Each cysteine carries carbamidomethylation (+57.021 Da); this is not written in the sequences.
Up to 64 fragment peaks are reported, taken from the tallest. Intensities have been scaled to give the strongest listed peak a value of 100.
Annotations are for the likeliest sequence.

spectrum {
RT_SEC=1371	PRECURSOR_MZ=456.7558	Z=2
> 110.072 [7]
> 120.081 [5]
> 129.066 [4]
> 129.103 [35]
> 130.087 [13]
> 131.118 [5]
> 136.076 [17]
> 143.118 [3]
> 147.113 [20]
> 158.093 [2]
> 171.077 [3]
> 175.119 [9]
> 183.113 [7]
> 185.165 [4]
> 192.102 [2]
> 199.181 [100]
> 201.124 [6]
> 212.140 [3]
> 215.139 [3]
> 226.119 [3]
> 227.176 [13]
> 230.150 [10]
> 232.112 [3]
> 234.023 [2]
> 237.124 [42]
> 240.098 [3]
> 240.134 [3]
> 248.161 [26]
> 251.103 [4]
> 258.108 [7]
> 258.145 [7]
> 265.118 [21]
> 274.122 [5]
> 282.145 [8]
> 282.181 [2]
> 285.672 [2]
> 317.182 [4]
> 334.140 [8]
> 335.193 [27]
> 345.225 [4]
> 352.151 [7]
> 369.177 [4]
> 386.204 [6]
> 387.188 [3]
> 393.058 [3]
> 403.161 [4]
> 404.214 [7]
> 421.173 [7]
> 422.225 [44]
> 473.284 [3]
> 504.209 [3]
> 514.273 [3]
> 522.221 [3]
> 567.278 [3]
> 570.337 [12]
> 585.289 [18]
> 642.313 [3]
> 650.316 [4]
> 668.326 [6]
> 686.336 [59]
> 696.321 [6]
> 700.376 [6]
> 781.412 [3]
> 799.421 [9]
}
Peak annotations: 147.113 = y_1, 248.161 = y_2, 335.193 = y_3, 422.225 = y_4, 585.289 = y_5, 686.336 = y_6, 799.421 = y_7, 227.176 = b_2, 129.103 = y_1-H2O, 130.087 = y_1-NH3, 230.150 = y_2-H2O, 317.182 = y_3-H2O, 404.214 = y_4-H2O, 567.278 = y_5-H2O, 668.326 = y_6-H2O, 781.412 = y_7-H2O, 199.181 = a_2, 215.139 = IT internal, 237.124 = TY-CO internal, 251.103 = YS internal, 265.118 = TY internal, 334.140 = TYS-H2O internal, 352.151 = TYS internal, 136.076 = imm. Y
Peptide call: LITYSSTK
Match confidence: secure
Elemental formula: C41H69N9O14 | Theoretical neutral mass: 911.4964 Da | Mass error: +0.7 ppm | Share of listed intensity explained: 74% | Backbone bonds with an ion: 7 of 7 | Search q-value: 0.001 | From protein: Carbonyl reductase [NADPH] 2 (Cbr2, P08074) | Protein positions: 146-153 | Neutral mass: 911.497 Da | Residues whose order the peaks leave open: none

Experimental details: The sample material stems from Mus musculus. Conditions of this sample: strain: C57BL/6J; material: isolated lung alveolar type 2 cells; genotype: wild type (WT/CreERT). The enzyme used for digestion was trypsin. Note that the data were acquired on Q Exactive HF with HCD fragmentation.